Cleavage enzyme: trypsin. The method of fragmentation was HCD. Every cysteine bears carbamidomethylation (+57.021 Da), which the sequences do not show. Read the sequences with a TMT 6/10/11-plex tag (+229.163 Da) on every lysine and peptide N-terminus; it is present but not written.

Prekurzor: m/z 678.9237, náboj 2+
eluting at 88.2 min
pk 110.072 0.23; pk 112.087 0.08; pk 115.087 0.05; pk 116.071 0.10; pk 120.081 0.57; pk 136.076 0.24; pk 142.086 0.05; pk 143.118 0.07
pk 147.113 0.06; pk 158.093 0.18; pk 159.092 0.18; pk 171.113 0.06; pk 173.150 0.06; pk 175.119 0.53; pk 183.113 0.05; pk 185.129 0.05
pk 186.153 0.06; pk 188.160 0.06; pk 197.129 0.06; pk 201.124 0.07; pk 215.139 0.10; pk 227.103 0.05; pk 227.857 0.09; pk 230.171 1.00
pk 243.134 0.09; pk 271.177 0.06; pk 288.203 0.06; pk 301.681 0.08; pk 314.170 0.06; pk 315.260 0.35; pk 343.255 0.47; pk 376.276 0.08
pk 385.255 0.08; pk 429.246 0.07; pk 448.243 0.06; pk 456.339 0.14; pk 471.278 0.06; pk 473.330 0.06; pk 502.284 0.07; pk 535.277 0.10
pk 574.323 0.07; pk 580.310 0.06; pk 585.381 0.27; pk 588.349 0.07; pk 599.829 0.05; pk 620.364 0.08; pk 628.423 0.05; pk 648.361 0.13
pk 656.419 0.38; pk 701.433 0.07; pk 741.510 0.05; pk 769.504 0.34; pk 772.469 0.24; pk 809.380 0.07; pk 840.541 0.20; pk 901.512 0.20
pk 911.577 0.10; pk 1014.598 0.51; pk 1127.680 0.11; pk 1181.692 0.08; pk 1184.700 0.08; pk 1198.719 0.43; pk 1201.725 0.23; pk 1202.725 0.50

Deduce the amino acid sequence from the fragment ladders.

Charge 2+ and m/z 678.9237 put the neutral mass of the precursor at 1355.833 Da.

y ions, from the C-terminus, starting at water plus a proton (19.018):
y1 175.119: +156.101 = R
y2 288.203: +113.084 = L/I
y ion 588.349: +300.146 = unidentified residues
y ion 701.433: +113.084 = L/I
y ion 772.469: +71.036 = A
y ion 901.512: +129.043 = E
y ion 1014.598: +113.086 = L/I
Delta (MH+ - last y): 342.24 = L/I with the terminal +229.16

We read the b series from the N-terminus, starting from a proton (1.007):
b1 343.255: +342.248 = L/I with the terminal +229.16
b2 456.339: +113.084 = L/I
b3 585.381: +129.042 = E
b4 656.419: +71.038 = A
b5 769.504: +113.085 = L/I
b6 840.541: +71.037 = A
b7 911.577: +71.036 = A

b 911.577 plus y 288.203 differs from the neutral mass plus two protons by 158.07 = a gap that could be A + S, or G + T

Putting the steps together: LLEALAA<gap 158.07>LR. This is not a full sequence. Read L as L or I.

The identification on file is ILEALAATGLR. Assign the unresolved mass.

- TG: calculated 158.069, observed 158.07
Its calculated mass is 1355.834 Da, and the precursor gives 1355.833.

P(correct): 0.99
Annotation:
| m/z | ion |
|---|---|
| 112.087 | immonium R-NH3 |
| 143.118 | internal GL-CO |
| 158.093 | y1-NH3 |
| 171.113 | internal GL |
| 175.119 | y1 |
| 185.129 | internal AL |
| 215.139 | internal LE-CO |
| 230.171 | intact tag |
| 243.134 | internal LE |
| 271.177 | y2-NH3 |
| 288.203 | y2 |
| 314.170 | internal LEA |
| 315.260 | a1 |
| 343.255 | b1 |
| 429.246 | y4-NH3 |
| 456.339 | b2 |
| 585.381 | b3 |
| 588.349 | y6 |
| 628.423 | a4 |
| 656.419 | b4 |
| 701.433 | y7 |
| 741.510 | a5 |
| 769.504 | b5 |
| 772.469 | y8 |
| 840.541 | b6 |
| 901.512 | y9 |
| 911.577 | b7 |
| 1014.598 | y10 |